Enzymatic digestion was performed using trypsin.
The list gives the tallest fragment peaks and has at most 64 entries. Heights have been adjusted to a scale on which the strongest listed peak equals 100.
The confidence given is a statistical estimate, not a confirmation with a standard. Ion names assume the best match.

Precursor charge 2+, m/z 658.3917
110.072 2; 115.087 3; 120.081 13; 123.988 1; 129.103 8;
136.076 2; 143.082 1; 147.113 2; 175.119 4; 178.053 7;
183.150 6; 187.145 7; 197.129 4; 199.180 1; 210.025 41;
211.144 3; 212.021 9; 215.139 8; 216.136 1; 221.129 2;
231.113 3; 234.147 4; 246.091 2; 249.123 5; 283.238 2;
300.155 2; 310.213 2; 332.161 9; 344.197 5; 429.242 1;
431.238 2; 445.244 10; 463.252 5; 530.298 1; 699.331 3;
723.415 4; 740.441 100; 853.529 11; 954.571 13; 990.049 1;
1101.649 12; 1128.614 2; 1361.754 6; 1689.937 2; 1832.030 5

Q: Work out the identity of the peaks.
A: 115.087 = int(AA-CO), 120.081 = imm. F, 143.082 = int(AA), 175.119 = y1, 183.150 = int(LP-CO), 187.145 = a2, 197.129 = b2-H2O, 211.144 = int(LP), 215.139 = b2, 221.129 = int(TF-CO), 231.113 = int(TF-H2O), 249.123 = int(TF), 310.213 = int(PLV), 344.197 = b3-H2O, 431.238 = y4, 445.244 = b4-H2O, 463.252 = b4, 530.298 = y5, 723.415 = y7-NH3, 740.441 = y7, 853.529 = y8, 954.571 = y9, 1101.649 = y10

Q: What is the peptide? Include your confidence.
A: ITFTLPLVNAAR
Est. probability: 99%
Alternatives: none close